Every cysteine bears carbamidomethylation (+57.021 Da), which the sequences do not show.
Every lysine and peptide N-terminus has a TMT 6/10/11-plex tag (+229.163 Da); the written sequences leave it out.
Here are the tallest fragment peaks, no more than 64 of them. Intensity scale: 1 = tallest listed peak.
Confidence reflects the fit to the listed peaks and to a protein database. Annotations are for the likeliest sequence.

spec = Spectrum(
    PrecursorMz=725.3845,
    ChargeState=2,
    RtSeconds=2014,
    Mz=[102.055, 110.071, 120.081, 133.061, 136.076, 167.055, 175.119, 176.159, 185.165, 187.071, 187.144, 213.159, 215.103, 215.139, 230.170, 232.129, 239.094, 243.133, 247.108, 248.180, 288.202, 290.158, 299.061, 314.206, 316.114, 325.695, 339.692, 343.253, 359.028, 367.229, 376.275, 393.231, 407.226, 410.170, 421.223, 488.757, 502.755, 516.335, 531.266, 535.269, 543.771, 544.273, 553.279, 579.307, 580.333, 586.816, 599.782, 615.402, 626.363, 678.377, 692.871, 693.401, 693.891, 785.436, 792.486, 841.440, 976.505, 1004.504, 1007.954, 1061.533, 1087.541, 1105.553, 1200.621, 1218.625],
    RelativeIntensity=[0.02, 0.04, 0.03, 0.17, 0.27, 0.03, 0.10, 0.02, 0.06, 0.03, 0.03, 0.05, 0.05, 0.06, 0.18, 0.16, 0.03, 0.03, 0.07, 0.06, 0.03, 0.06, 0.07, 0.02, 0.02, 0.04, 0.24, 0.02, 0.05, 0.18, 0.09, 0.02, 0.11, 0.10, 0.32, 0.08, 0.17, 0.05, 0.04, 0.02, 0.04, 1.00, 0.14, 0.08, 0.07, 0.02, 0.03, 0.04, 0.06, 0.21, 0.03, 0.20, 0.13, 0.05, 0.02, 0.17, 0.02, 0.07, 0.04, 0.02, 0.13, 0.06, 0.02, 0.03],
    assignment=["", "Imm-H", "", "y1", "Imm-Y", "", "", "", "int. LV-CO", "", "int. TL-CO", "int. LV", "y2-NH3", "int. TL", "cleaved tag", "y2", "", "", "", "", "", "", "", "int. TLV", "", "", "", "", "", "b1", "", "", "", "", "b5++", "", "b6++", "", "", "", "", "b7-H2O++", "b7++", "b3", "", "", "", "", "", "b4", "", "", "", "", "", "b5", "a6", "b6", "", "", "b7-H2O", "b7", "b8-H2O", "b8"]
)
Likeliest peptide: HPDVYYTLVN
Estimated confidence: 0.99
Molecular formula: C65[13C]4H101N14[15N]O19
Theoretical neutral mass: 1448.7503 Da
Explained intensity: 63%
Termini: one end was not made by the enzyme
Stretches of unproven order: P2-D3

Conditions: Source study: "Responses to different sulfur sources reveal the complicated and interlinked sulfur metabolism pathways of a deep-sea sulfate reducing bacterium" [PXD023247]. Material from Oceanidesulfovibrio marinus was analysed. Experimental condition: run type: fraction series; strain: CS1; material: cells. Digestion enzyme: trypsin. Recorded with HCD fragmentation (instrument: Q Exactive Plus).